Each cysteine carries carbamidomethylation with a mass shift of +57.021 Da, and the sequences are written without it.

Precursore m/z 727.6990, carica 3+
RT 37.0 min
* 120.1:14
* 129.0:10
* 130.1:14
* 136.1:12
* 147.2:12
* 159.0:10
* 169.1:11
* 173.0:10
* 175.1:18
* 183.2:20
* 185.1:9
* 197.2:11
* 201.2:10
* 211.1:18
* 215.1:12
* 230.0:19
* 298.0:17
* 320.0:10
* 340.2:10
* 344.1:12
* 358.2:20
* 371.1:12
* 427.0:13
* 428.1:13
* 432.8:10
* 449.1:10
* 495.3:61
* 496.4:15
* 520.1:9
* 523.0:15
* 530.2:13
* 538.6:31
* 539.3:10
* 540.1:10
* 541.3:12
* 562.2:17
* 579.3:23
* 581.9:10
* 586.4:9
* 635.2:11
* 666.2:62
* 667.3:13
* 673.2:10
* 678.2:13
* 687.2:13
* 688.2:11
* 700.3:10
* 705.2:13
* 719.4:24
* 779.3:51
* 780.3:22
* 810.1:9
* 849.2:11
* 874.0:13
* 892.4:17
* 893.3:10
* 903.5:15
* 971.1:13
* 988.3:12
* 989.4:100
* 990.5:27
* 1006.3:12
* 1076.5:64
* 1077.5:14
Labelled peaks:
- 120.1: immonium F
- 136.1: immonium Y
- 175.1: y(1)
- 230.0: b(2)
- 358.2: b(3)
- 427.0: b(4)-H2O
- 495.3: y(8)^2
- 538.6: y(9)^2
- 540.1: b(5)-H2O
- 562.2: y(4)-NH3
- 579.3: y(4)
- 666.2: y(5)
- 667.3: y(5) isotope
- 687.2: b(6)-H2O
- 705.2: b(6)
- 779.3: y(6)
- 780.3: y(6) isotope
- 849.2: a(8)
- 892.4: y(7)
- 893.3: y(7) isotope
- 988.3: b(9)-H2O
- 989.4: y(8)
- 990.5: y(8) isotope
- 1006.3: b(9)
- 1076.5: y(9)
- 1077.5: y(9) isotope
Peptide: DNQSLFGDEVSPLLSQYIR
Conf.: 99%
Chemical formula: C96H149N25O33 | Calculated mass: 2180.0750 Da | Backbone bonds with an ion: 11 of 18 | Observed mass: 2180.075 Da | Order not fixed by the main ion series: D1-N2, S4-F6, G7-E9, Q16-I18

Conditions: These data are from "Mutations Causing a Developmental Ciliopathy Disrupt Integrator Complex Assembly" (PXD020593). The study covers Drosophila melanogaster and Homo sapiens. Proteolytic enzyme: trypsin. The mass spectrometer used for acquisition was Orbitrap Fusion. Low-resolution MS/MS; allow 0.5 m/z on fragment masses.